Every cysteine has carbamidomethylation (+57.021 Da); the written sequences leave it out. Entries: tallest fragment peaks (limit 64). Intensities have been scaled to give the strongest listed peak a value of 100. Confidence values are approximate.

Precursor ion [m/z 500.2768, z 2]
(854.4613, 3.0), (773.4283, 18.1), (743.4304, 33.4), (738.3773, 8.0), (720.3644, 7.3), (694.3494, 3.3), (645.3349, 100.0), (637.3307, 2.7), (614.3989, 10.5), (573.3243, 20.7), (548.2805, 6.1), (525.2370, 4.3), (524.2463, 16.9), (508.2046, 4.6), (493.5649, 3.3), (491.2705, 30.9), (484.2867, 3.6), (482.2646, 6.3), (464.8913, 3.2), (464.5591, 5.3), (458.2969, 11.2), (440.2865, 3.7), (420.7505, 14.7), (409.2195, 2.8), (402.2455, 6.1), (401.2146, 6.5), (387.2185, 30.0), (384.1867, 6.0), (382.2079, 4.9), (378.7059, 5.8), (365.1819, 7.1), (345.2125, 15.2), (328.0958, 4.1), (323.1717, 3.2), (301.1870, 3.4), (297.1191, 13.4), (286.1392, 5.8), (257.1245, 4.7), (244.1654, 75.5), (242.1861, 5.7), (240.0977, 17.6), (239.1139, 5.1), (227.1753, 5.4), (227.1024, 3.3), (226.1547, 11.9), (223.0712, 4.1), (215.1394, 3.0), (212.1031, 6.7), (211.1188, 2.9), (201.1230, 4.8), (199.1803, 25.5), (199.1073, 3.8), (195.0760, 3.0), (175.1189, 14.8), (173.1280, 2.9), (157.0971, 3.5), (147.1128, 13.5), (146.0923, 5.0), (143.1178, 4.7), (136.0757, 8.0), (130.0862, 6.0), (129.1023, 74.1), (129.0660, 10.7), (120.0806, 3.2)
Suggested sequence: QQGLDITPK
Posterior probability: 0.99
Not ruled out: none in contention
Modified residues: none; Calculated monoisotopic mass: 998.5397 Da; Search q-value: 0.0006; Measured neutral mass: 998.539 Da
Peak annotations: 129.1023 y1-H2O; 130.0862 y1-NH3; 147.1128 y1; 226.1547 y2-H2O; 239.1139 b2-H2O; 240.0977 b2-NH3; 244.1654 y2; 257.1245 b2; 286.1392 GLD internal; 297.1191 b3-NH3; 345.2125 y3; 409.2195 b4-H2O; 440.2865 y4-H2O; 458.2969 y4; 491.2705 precursor-H2O++; 524.2463 b5-H2O; 573.3243 y5; 637.3307 b6-H2O; 738.3773 b7-H2O; 743.4304 y7; 854.4613 y8-NH3

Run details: The protease here was trypsin. The peptide ions were fragmented by HCD; the mass spectrometer was Orbitrap Fusion.